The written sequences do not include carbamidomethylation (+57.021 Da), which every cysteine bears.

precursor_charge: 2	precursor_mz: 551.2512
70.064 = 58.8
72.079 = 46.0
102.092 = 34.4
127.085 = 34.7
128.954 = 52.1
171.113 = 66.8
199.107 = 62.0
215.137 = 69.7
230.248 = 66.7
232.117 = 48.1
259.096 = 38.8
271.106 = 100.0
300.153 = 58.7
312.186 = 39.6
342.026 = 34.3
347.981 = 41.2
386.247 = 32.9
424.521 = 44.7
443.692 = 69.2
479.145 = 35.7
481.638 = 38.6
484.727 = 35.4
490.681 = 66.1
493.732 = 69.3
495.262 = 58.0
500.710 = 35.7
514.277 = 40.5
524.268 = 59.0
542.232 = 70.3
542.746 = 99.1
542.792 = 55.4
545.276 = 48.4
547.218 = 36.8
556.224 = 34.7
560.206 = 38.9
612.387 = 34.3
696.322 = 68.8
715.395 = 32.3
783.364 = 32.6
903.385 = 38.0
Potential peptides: {"TPTLEAMSHD": "highly likely, 95%"}
Modifications: none
Matched intensity: 29%
Bond coverage: 5 of 9
Identified fragments: 271.106: y2, 560.206: y5, 903.385: y8, 199.107: b2, 300.153: b3, 484.727: b9(2+), 524.268: b5-H2O, 171.113: a2, 542.232: parent-H2O(2+), 70.064: immonium P

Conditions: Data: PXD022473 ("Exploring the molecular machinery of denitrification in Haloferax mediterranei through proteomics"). The sample was obtained from Haloferax mediterranei ATCC 33500. Recorded for this sample: strain: R-4 (ATCC 33500); material: membrane fraction (detergent micelles); genotype: wild type; treatment: anaerobic with 50 mM nitrate (denitrifying); time: 6 days anaerobic incubation; medium: 20% salt water with 0.5% yeast extract; extract: Triton X-100 solubilised membrane proteins; method: reversed-phase peptide LC, positive ESI QTOF, Auto MS/MS. Digestion was done with trypsin. How were the ions fragmented? By CID.